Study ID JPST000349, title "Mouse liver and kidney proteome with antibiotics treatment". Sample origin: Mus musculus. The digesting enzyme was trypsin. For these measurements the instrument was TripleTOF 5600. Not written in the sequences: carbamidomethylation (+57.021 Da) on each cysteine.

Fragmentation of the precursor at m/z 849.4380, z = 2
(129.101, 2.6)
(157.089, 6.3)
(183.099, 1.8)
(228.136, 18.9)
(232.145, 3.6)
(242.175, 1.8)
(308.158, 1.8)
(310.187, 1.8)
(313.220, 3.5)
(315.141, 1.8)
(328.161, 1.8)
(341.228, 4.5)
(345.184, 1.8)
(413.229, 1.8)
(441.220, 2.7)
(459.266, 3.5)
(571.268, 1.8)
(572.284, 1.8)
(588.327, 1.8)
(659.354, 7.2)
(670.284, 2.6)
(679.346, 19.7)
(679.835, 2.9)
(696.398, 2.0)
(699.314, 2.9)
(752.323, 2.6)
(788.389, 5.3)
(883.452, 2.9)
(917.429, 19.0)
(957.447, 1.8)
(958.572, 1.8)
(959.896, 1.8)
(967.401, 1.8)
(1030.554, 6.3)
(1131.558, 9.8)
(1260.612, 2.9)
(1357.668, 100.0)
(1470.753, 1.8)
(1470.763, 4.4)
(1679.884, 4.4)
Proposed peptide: GVALPETIEEAENLGR, 99%
Chemical formula: C72H120N20O27
Monoisotopic mass: 1696.8632 Da
Error: -1.0 ppm
Explained intensity: 72%
Backbone bonds with an ion: 9 of 15
Protein match: Solute carrier family 22 member 1 (Slc22a1, O08966)
Protein positions: 519-534
Protein's organism: Mus musculus
Peak labels:
(129.101, 2.6) "a2+"
(157.089, 6.3) "none"
(183.099, 1.8) "none"
(228.136, 18.9) "b3+"
(232.145, 3.6) "y2+"
(242.175, 1.8) "none"
(308.158, 1.8) "none"
(310.187, 1.8) "none"
(313.220, 3.5) "none"
(315.141, 1.8) "none"
(328.161, 1.8) "none"
(341.228, 4.5) "none"
(345.184, 1.8) "none"
(413.229, 1.8) "none"
(441.220, 2.7) "none"
(459.266, 3.5) "y4+"
(571.268, 1.8) "none"
(572.284, 1.8) "none"
(588.327, 1.8) "none"
(659.354, 7.2) "y6+"
(670.284, 2.6) "none"
(679.346, 19.7) "y12++"
(679.835, 2.9) "none"
(696.398, 2.0) "none"
(699.314, 2.9) "none"
(752.323, 2.6) "none"
(788.389, 5.3) "y7+"
(883.452, 2.9) "none"
(917.429, 19.0) "y8+"
(957.447, 1.8) "none"
(958.572, 1.8) "none"
(959.896, 1.8) "none"
(967.401, 1.8) "none"
(1030.554, 6.3) "none"
(1131.558, 9.8) "y10+"
(1260.612, 2.9) "y11+"
(1357.668, 100.0) "y12+"
(1470.753, 1.8) "y13+"
(1470.763, 4.4) "none"
(1679.884, 4.4) "none"